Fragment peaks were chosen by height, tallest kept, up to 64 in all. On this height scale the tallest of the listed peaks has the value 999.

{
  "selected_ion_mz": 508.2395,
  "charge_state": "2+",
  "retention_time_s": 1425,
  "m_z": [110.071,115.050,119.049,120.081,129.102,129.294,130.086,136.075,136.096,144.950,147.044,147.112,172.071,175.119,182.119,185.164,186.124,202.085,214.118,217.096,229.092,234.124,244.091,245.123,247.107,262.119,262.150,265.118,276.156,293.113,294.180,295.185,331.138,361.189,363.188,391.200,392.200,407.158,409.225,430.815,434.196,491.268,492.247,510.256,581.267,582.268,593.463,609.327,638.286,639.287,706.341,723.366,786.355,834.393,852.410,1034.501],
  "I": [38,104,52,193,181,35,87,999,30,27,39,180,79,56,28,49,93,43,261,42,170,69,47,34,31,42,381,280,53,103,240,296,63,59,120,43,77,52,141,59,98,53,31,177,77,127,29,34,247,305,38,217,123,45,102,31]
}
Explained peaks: y1 147.112; y2 276.156; y3 363.188; y4 510.256; y5 609.327; y6 723.366; y7 852.410; b2 293.113; b3 407.158; y1-H2O 129.102; y1-NH3 130.086; y4-H2O 492.247; y6-NH3 706.341; y7-H2O 834.393; a2 265.118; NV-CO internal 186.124; NV internal 214.118; EN internal 244.091; NVF internal 361.189; F immonium 120.081; Y immonium 136.075
Possible peptides:
1. YENVFSEK: 99%
Modifications: none | Calculated mass: 1014.4658 Da | Cleavages seen: 7 of 7 | Observed mass: 1014.464 Da
Looks chimeric with: GGNFGFGDSR/2 at m/z 507.23, with b2 115.050; y1 175.119; b3 229.092; y2 262.150; y4 434.196; y5 581.267; y6 638.286

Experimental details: Sample details: organism: Plasmodium falciparum. enzyme=trypsin. Fragmentation method: HCD.